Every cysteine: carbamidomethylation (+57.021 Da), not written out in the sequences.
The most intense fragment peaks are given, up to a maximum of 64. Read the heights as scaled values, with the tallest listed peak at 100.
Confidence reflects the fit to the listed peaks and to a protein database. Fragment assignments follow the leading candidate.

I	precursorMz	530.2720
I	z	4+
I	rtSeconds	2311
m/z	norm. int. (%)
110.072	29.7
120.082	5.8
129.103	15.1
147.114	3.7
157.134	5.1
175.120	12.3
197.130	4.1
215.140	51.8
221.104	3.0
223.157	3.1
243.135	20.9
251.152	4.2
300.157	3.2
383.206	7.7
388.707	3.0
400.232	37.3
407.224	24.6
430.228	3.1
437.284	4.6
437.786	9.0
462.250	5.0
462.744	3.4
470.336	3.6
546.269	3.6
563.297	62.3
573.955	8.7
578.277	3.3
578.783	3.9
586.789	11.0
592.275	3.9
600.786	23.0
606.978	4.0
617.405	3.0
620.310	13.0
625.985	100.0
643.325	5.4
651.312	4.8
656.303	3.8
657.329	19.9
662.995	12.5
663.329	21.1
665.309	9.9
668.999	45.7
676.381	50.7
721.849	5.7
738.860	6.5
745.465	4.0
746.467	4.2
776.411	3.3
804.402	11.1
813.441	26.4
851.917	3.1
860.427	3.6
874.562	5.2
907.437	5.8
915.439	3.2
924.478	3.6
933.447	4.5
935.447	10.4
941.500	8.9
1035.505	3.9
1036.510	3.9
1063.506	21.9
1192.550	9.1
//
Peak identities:
110.072,imm(H)
120.082,imm(F)
175.120,y(1)
215.140,a(2)
223.157,internal HL-CO
243.135,b(2)
251.152,internal HL
300.157,b(3)
383.206,y(3)-NH3
400.232,y(3)
407.224,y(6)++
462.744,y(7)-NH3++
546.269,y(4)-NH3
563.297,y(4)
573.955,y(13)+++
606.978,y(14)+++
625.985,y(15)+++
668.999,y(16)+++
676.381,y(5)
721.849,b(12)++
738.860,y(11)++
813.441,y(6)
851.917,y(13)-NH3++
860.427,y(13)++
924.478,y(7)-NH3
941.500,y(7)
Interpretation: LEGVSREQFMQHLYPQR
How sure: 99%
Other candidates: none close
Modified residues: none; Precursor mass error: +5.3 ppm; Measured neutral mass: 2117.059 Da; Order not shown by the fragments: S5-R6, E7-M10, P15-Q16

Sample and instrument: This sample is of Homo sapiens origin. Protein cleavage by trypsin. The experiment used HCD for fragmentation.